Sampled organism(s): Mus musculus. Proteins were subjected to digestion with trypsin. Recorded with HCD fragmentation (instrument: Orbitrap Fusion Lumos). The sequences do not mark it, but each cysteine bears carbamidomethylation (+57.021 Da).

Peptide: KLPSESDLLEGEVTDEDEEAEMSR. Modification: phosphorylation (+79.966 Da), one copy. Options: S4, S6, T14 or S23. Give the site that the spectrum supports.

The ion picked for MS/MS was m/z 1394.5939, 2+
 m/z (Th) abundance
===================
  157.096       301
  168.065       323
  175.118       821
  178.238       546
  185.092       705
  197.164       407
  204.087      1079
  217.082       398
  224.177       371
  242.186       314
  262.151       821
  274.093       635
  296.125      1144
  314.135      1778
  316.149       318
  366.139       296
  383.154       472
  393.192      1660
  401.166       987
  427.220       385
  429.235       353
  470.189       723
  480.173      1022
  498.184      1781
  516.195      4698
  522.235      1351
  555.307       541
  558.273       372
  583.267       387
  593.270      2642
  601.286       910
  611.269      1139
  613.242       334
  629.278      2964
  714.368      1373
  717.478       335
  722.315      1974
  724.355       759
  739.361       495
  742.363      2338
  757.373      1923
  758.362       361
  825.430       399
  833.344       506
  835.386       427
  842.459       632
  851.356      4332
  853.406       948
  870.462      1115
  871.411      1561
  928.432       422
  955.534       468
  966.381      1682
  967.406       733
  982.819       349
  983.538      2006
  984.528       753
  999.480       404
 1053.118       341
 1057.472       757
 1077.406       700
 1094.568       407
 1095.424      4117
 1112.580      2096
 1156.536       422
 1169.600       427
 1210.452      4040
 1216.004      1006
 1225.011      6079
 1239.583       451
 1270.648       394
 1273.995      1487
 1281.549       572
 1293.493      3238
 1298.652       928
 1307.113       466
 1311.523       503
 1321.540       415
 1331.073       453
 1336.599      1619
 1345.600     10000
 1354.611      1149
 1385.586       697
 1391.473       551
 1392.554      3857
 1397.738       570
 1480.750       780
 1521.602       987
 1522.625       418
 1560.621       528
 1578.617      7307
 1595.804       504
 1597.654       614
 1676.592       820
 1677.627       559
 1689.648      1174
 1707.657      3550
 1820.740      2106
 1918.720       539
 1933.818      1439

For b7 at 757.373, b9 at 983.538 and b10 at 1112.580, T14 gives a match and placement on S6 gives none. It is T14, and not S23, that fits y7 at 851.356, y9 at 1095.424 and y10 at 1210.452. The modification must be on T14, not on S4, to fit b7 at 757.373, b9 at 983.538 and b10 at 1112.580. The modification sits at T14, so the peptide is KLPSESDLLEGEVT[Phospho]DEDEEAEMSR.

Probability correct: 0.99
Fragment assignments: int. PS-CO 157.096; y1 175.118; int. PS 185.092; int. SE 217.082; b2-H2O 224.177; b2 242.186; y2 262.151; int. PSE-H2O 296.125; int. PSE 314.135; int. SDL 316.149; y3 393.192; int. PSES 401.166; int. LPSE 427.220; int. SDLL 429.235; int. PSESD 516.195; y4 522.235; b5 555.307; y5 593.270; int. PSESDL 629.278; y6 722.315; b7-H2O 739.361; b7 757.373; y7-H2O 833.344; a8 842.459; y7 851.356; b8 870.462; y8 966.381; y17-H3PO4++ 967.406; b9 983.538; y9-H2O 1077.406; b10-H2O 1094.568; y9 1095.424; b10 1112.580; b11 1169.600; y10 1210.452; y22-H3PO4++ 1225.011; a12 1270.648; y22++ 1273.995; y23-H3PO4++ 1281.549; y11-H3PO4 1293.493; b12 1298.652; y23-H2O++ 1321.540; precursor-H3PO4++ 1345.600; precursor-H2O++ 1385.586; y11 1391.473; y12-H3PO4 1392.554; b14-H3PO4 1480.750; y13-H3PO4 1521.602; y14-H3PO4 1578.617; y14 1676.592; y15-H3PO4 1707.657; y16-H3PO4 1820.740; y16 1918.720; y17-H3PO4 1933.818